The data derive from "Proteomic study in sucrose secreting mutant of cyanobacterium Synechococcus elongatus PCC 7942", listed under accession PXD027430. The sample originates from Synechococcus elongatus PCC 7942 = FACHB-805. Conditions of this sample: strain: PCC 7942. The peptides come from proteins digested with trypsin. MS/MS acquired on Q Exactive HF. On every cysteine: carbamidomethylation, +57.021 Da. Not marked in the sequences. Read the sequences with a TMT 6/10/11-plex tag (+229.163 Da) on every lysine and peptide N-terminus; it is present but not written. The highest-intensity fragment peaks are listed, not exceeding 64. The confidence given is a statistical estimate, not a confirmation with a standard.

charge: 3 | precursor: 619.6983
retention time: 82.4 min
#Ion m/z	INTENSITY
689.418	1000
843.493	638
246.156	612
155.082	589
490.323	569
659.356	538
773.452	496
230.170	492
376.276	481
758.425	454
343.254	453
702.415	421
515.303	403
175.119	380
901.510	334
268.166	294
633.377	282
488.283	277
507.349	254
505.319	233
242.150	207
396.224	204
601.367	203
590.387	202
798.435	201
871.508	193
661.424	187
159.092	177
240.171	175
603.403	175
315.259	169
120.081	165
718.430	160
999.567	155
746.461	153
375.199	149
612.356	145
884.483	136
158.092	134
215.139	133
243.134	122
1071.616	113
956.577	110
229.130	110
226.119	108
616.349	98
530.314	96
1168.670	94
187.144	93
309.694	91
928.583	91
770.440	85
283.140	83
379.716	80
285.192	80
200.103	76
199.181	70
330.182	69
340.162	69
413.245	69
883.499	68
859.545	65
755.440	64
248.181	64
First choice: LFQAPGLQATLLEAR (prob. 99%)
Mods: only the fixed ones; Chemical formula: C82[13C]4H142N21[15N]O23; Monoisotopic mass: 1856.0723 Da; Precursor error: +0.4 ppm; Backbone bonds with an ion: 13 of 14; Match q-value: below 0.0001; Precursor neutral mass: 1856.073 Da; Order taken from the database: Q3-A4
Ions assigned: immonium F = 120.081; PG internal = 155.082; y1-NH3 = 158.092; y1 = 175.119; TL-CO internal = 187.144; QA internal = 200.103; TL internal = 215.139; APG internal = 226.119; y2-NH3 = 229.130; whole tag = 230.170; LQ internal = 242.150; LE internal = 243.134; y2 = 246.156; PGL internal = 268.166; a1 = 315.259; b1 = 343.254; y3 = 375.199; PGLQ internal = 396.224; y4 = 488.283; b2 = 490.323; a3 = 590.387; y5 = 601.367; a4 = 661.424; b4 = 689.418; y6 = 702.415; y7-H2O = 755.440; y7 = 773.452; b6 = 843.493; y8-H2O = 883.499; y8-NH3 = 884.483; y8 = 901.510; a7 = 928.583; b7 = 956.577; y10 = 1071.616; y11 = 1168.670
Looks chimeric with: GLDPWIEVDGGLK (3+), giving y1 = 376.276; b3 = 515.303; y4 = 603.403; b4 = 612.356; y5 = 718.430; b5 = 798.435